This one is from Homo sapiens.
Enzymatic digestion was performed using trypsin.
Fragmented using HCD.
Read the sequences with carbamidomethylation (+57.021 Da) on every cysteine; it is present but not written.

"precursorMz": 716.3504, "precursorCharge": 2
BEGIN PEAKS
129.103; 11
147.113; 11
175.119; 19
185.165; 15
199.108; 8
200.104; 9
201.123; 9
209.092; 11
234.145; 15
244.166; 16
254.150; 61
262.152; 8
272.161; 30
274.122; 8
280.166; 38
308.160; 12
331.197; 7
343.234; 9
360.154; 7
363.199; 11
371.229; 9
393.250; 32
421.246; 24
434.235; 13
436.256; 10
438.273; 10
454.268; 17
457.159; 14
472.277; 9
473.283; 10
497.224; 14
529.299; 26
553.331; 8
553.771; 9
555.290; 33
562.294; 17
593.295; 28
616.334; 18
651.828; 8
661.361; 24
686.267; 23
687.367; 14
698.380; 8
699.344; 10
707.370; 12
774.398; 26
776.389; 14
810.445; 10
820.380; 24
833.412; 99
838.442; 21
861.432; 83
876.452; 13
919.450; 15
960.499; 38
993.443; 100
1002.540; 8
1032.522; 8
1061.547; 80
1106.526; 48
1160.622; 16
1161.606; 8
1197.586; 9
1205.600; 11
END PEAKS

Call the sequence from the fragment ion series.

At charge 2+, a precursor m/z of 716.3504 gives a neutral mass of 1430.686 Da.

y ladder from the C-terminus, baseline water + proton = 19.018:
y1 175.119: +156.101 = R
y2 262.152: +87.033 = S
y3 363.199: +101.047 = T
y4 434.235: +71.036 = A
y5 562.294: +128.059 = Q
y6 661.361: +99.067 = V
y7 776.389: +115.028 = D
y8 833.412: +57.023 = G
y9 993.443: +160.031 = C(+57.02)
y10 1106.526: +113.083 = L/I
y11 1205.600: +99.074 = V
From the last y ion to the intact peptide (MH+): 226.09 = a mass that would fit E + P

Sequence with mass gaps: <226.09>VLCGDVQATSR. Each L may be isoleucine.

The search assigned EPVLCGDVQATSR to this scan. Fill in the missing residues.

EP accounts for the 226.09 gap (calc. 226.095).
Total: 1430.682 Da calculated, 1430.686 Da from the precursor.

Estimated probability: 0.99
Fragment annotation:
- y1, 175.119
- a2, 199.108
- b2-H2O, 209.092
- y2, 262.152
- b3-H2O, 308.160
- y3, 363.199
- b4-H2O, 421.246
- y4, 434.235
- y9++, 497.224
- y10++, 553.771
- y5, 562.294
- y12++, 651.828
- y6, 661.361
- y7, 776.389
- y8, 833.412
- y9, 993.443
- y10, 1106.526
- y11, 1205.600